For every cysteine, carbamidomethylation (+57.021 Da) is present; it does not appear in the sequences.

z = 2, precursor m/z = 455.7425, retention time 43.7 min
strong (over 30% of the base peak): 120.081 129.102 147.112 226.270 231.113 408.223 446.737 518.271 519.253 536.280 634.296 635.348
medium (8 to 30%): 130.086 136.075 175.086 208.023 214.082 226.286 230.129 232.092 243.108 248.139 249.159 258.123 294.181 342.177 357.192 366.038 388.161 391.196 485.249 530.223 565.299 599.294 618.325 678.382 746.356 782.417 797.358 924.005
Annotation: {"y1": 147.112, "y2": 294.181, "y3": 408.223, "y4": 536.280, "y5": 635.348, "y6": 782.417, "y1-H2O": 129.102, "y1-NH3": 130.086, "y3-NH3": 391.196, "y4-H2O": 518.271, "y4-NH3": 519.253, "y5-NH3": 618.325, "b2-H2O": 258.123, "b3-H2O": 357.192, "b4-H2O": 485.249, "b5-H2O": 599.294, "b6-H2O": 746.356, "a2": 248.139, "prec-H2O 2+": 446.737, "internal-QN": 243.108, "internal-VQN": 342.177, "imm. F": 120.081}
Rank 1: QFVQNFK
Est. probability: 99%
PTMs: none
Precursor neutral mass: 909.470 Da

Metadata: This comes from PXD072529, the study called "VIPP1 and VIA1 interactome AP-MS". The study's record names Synechocystis sp. PCC 6803 and Chlamydomonas reinhardtii. Protease for the digest: trypsin. MS/MS fragmentation: HCD.